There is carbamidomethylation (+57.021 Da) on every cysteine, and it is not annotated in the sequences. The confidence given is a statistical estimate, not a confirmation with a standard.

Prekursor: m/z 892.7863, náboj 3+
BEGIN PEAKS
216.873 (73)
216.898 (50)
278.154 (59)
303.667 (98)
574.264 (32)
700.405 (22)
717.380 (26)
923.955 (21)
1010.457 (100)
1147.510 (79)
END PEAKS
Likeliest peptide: SKNHHLIVLAEGVMHGEEFAAQMK
ID confidence: about even
Measured neutral mass: 2675.337 Da
Interpreted peaks: 278.154 [y2], 1010.457 [y9], 1147.510 [y10], 574.264 [y10++], 923.955 [y17++], 717.380 [b6]

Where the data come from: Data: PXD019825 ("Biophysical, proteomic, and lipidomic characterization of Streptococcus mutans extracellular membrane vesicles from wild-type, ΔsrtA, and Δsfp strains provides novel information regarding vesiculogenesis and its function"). In terms of species, the sample is from Streptococcus mutans serotype C. Experimental condition: material: cytoplasmic membrane; medium: Terleckyj defined medium; genotype: wild type. The protein sample was treated with trypsin for digestion. MS instrument: Q Exactive HF.